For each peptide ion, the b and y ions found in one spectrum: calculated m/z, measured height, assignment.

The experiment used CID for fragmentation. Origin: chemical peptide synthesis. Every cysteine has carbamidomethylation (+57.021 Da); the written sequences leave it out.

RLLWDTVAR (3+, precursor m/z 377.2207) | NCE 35
173.116 59 (y3++), 175.119 211 (y1), 192.142 8 (b3++), 223.640 186 (y4++), 246.156 614 (y2), 270.192 158 (b2), 281.153 141 (y5++), 285.182 797 (b4++), 342.695 318 (b5++), 345.224 351 (y3),
374.193 1 (y6++), 383.277 711 (b3), 393.219 550 (b6++), 430.735 110 (y7++), 442.753 604 (b7++), 446.272 340 (y4), 478.272 167 (b8++), 561.299 122 (y5), 569.356 999 (b4), 684.383 187 (b5),
747.378 8 (y6), 785.430 42 (b6), 955.536 1 (b8)

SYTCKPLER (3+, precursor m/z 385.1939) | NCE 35
175.119 10 (y1), 209.126 2 (y3++), 251.103 196 (b2), 257.653 36 (y4++), 304.162 8 (y2), 320.642 16 (b5++), 321.700 11 (y5++), 352.150 15 (b3), 369.168 13 (b6++), 401.716 83 (y6++),
417.246 12 (y3), 452.239 999 (y7++), 490.231 3 (b8++), 512.181 17 (b4), 514.298 34 (y4), 533.771 28 (y8++), 640.276 4 (b5), 642.393 5 (y5)

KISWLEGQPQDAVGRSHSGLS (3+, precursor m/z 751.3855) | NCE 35
219.134 4 (y2), 242.186 26 (b2), 258.152 33 (b4++), 276.155 9 (y3), 294.143 12 (y6++), 329.218 21 (b3), 363.187 42 (y4), 372.193 11 (y7++), 379.216 20 (b6++), 450.238 47 (y9++),
485.757 145 (y10++), 500.246 62 (y5), 515.298 75 (b4), 520.282 31 (b9++), 543.270 56 (y11++), 584.311 46 (b10++), 587.278 72 (y6), 607.300 35 (y12++), 628.382 163 (b5), 641.825 210 (b11++),
655.826 585 (y13++), 677.344 240 (b12++), 726.878 83 (b13++), 743.379 312 (y7), 755.388 4 (b14++), 757.424 62 (b6), 800.401 297 (y8), 812.887 213 (y16++), 814.446 63 (b7), 833.439 123 (b15++),
869.429 314 (y17++), 876.955 104 (b16++), 899.469 195 (y9), 942.504 325 (b8), 945.484 421 (b17++), 962.469 190 (y18++), 970.506 143 (y10), 1005.985 999 (y19++), 1017.511 142 (b19++), 1039.557 20 (b9),
1062.527 404 (y20++), 1074.053 60 (b20++), 1085.533 117 (y11), 1167.616 18 (b10), 1213.592 13 (y12), 1282.643 72 (b11), 1310.645 63 (y13), 1353.680 32 (b12), 1452.748 13 (b13), 1495.725 6 (y15),
1509.770 3 (b14)

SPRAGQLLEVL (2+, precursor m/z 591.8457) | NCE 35
185.092 2 (b2), 231.170 67 (y2), 235.130 7 (b5++), 299.159 1 (b6++), 341.193 28 (b3), 355.701 5 (b7++), 360.213 25 (y3), 412.230 51 (b4), 412.243 51 (b8++), 473.297 20 (y4),
476.764 489 (b9++), 526.298 999 (b10++), 548.330 3 (y10++), 597.310 20 (b6), 710.394 66 (b7), 714.440 3 (y6), 771.461 3 (y7), 823.478 131 (b8), 842.498 8 (y8), 952.521 244 (b9),
998.599 2 (y9), 1051.589 19 (b10), 1095.652 1 (y10)